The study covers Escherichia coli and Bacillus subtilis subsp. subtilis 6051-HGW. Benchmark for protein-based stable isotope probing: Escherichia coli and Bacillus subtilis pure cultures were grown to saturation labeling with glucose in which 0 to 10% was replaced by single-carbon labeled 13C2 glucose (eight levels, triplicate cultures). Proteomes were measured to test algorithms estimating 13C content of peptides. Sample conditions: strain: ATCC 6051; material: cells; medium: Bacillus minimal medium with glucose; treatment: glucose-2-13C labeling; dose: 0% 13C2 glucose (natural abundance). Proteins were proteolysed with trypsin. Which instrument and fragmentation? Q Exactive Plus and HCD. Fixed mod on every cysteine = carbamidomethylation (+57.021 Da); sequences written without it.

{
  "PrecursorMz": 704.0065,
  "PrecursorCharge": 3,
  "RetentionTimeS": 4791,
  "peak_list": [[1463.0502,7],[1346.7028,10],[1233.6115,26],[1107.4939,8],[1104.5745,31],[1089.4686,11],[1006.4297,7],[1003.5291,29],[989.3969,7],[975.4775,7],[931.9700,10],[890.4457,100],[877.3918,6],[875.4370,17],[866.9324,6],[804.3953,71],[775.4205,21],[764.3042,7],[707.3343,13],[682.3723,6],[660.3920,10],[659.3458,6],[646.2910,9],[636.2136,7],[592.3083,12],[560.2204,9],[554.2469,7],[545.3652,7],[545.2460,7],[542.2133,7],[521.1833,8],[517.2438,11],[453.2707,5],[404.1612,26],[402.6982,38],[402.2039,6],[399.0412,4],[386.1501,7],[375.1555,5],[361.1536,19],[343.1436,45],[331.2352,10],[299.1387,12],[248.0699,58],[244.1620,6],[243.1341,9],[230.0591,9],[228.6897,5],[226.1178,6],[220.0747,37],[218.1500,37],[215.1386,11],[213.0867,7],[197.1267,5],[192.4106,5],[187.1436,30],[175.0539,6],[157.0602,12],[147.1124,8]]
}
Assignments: 147.1124 is y1 +K, 218.1500 is y2 +A, 331.2352 is y3 +I, 545.3652 is y5 +TL, 660.3920 is y6 +D, 775.4205 is y7 +D, 890.4457 is y8 +D, 1003.5291 is y9 +I, 1104.5745 is y10 +T, 1233.6115 is y11 +E, 1346.7028 is y12 +I, 875.4370 is y15 2+ +CDK, 931.9700 is y16 2+ +I, 975.4775 is y17 2+ +S, 248.0699 is b2 +CS, 361.1536 is b3 +I, 521.1833 is b4 +C, 636.2136 is b5 +D, 764.3042 is b6 +K, 877.3918 is b7 +I, 1006.4297 is b8 +E, 1107.4939 is b9 +T, 554.2469 is b9 2+, 230.0591 is b2-H2O, 343.1436 is b3-H2O, 989.3969 is b8-NH3, 1089.4686 is b9-H2O, 545.2460 is b9-H2O 2+, 220.0747 is a2, 187.1436 is int TI-CO, 197.1267 is int TI-H2O, 215.1386 is int TI, 243.1341 is int IE, 404.1612 is int CDK, 517.2438 is int ICDK
Shortlist:
1. CSICDKIETIDDDTLIAK	almost certain, 99%
Modifications: only the fixed ones; Calculated monoisotopic mass: 2108.9970 Da; Error: +0.3 ppm; Backbone bonds with an ion: 16 of 17; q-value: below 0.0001; Protein: Uncharacterized protein YlaI (ylaI, O07633); Position in protein: 6-23; Neutral mass: 2108.998 Da; Residues the ladder does not order: T14-L15